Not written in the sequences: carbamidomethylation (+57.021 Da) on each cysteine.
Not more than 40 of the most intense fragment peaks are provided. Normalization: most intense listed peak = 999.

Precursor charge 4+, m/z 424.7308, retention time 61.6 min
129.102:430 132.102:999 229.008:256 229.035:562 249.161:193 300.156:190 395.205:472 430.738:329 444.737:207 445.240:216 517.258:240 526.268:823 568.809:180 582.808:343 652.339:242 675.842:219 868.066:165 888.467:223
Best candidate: KALSDHHVYLEGTLL, almost certain, 99%
Calculated mass: 1694.8992 Da | Intensity explained: 66% | Cleavages seen: 7 of 14 | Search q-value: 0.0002 | Source protein: Fructose-bisphosphate aldolase C (ALDOC, P09972) | Organism: Homo sapiens | Residues whose order the peaks leave open: K1-H6, E11-G12, T13-L14
Peak identities: 132.102: y1; 526.268: b9++; 395.205: b7++; 582.808: b10++; 652.339: b6; 517.258: b9-H2O++; 888.467: b8; 675.842: b12++; 445.240: b8++ iso1; 444.737: b8++; 300.156: int. LEG

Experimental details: Species: Homo sapiens. Experimental condition: material: frontal cortex; clinical group: Alzheimer's disease. The digestion used Lys-N. Recorded with HCD fragmentation (instrument: Orbitrap Eclipse).